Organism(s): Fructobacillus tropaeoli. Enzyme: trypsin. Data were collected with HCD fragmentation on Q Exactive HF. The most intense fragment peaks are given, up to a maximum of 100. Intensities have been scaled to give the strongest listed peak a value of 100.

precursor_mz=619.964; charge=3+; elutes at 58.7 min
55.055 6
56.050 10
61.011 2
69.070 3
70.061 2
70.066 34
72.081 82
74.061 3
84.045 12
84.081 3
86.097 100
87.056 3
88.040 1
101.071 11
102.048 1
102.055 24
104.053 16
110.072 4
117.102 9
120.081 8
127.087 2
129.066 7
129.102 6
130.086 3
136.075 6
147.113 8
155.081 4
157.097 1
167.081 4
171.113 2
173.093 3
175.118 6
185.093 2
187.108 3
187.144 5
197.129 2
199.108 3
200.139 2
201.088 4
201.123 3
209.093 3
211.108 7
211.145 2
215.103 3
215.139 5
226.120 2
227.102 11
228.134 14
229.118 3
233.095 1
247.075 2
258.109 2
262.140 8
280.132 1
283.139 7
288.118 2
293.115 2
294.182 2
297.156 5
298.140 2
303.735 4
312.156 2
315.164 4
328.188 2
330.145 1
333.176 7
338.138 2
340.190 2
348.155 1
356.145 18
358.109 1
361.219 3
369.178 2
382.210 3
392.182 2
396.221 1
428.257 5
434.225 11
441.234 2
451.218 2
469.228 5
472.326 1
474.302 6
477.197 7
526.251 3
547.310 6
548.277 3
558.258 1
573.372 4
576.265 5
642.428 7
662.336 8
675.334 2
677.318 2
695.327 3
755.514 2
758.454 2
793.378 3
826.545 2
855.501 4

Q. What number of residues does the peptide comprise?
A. 17 residues.

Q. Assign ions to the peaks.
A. 70.066 immonium P | 74.061 y1++ | 84.045 immonium E-H2O | 84.081 immonium K-NH3 | 86.097 immonium L/I | 88.040 immonium D | 101.071 internal GA-CO | 102.055 a1 | 104.053 immonium M | 129.066 internal GA | 129.102 y1-H2O | 130.086 y1-NH3 | 147.113 y1 | 155.081 internal TA-H2O | 171.113 internal IG | 173.093 internal TA | 187.144 internal LT-CO | 197.129 internal LT-H2O | 199.108 a2 | 201.088 internal AE | 201.123 internal DL-CO | 209.093 b2-H2O | 211.145 internal PL | 215.139 internal LT | 227.102 b2 | 229.118 internal DL | 247.075 internal MD | 258.109 internal GAE | 262.140 y2 | 288.118 internal TAD | 315.164 y3-H2O | 333.176 y3 | 340.190 b3 | 356.145 internal PEE | 434.225 y4 | 469.228 internal LPEE | 526.251 internal PEEIG | 547.310 y5 | 548.277 b5-H2O | 662.336 y6 | 677.318 b6-H2O | 695.327 b6 | 793.378 y7

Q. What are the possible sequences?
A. EPLPEEIGAEMDLTADK 99%
Probably mixed in: VDIPSYEVVPGQVISVR, charge 3, m/z 619.68; its peaks: 175.118 y1 | 215.103 b2 | 328.188 b3 | 361.219 y3 | 474.302 y4 | 573.372 y5 | 675.334 b6 | 758.454 y7 | 855.501 y8